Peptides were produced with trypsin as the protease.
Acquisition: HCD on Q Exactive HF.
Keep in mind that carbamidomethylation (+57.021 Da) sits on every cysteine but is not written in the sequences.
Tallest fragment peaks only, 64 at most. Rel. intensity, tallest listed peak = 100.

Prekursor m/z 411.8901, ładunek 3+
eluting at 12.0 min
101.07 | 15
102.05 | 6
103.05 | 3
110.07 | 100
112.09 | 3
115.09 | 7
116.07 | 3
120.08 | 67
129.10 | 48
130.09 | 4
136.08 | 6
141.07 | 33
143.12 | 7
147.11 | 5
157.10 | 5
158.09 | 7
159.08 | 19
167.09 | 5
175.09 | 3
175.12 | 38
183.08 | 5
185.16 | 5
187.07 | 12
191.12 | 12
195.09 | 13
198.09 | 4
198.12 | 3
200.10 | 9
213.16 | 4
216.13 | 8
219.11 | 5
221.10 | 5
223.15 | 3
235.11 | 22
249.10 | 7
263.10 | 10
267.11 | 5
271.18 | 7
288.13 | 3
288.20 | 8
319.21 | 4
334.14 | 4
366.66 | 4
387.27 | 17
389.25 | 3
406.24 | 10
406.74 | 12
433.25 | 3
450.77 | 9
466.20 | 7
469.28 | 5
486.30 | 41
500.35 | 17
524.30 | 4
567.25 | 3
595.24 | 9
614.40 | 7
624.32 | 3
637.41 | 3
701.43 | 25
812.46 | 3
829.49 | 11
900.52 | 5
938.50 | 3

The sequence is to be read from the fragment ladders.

Converting the precursor at m/z 411.8901 (3+) to neutral mass gives 1232.648 Da.

From the C-terminus, the y series, with water plus one proton (19.018) as its origin:
y1 175.12: +156.10 = R
y2 288.20: +113.08 = L/I
y3 389.25: +101.05 = T
y4 486.30: +97.05 = P
y5 614.40: +128.10 = K
y6 701.43: +87.03 = S
y7 829.49: +128.06 = Q
y8 900.52: +71.03 = A
From the final y ion to the full peptide (MH+): 333.14 = a gap, perhaps F + W

The b ions, taken from the N-terminus, build up from a proton (1.007):
b? 187.07: +186.06 = a gap, perhaps W, or A + D, or E + G
b? 334.14: +147.07 = F

What the steps support is (186.06 Da)FAQSKPTLR; they leave the rest open. Read L as L or I.

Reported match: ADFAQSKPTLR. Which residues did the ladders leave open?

186.06 = AD (calculated 186.064)
The whole peptide comes to 1232.651 Da, against 1232.648 measured.

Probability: 0.99
Fragment ions:
Q immonium	101.07
R-NH3 immonium	112.09
F immonium	120.08
y1-NH3	158.09
a2	159.08
y1	175.12
b2	187.07
y2-NH3	271.18
y2	288.20
b3	334.14
y3	389.25
y7-H2O++	406.24
y7-NH3++	406.74
y8++	450.77
y4-NH3	469.28
y4	486.30
y9++	524.30
y5	614.40
y6	701.43
y7-NH3	812.46
y7	829.49
y8	900.52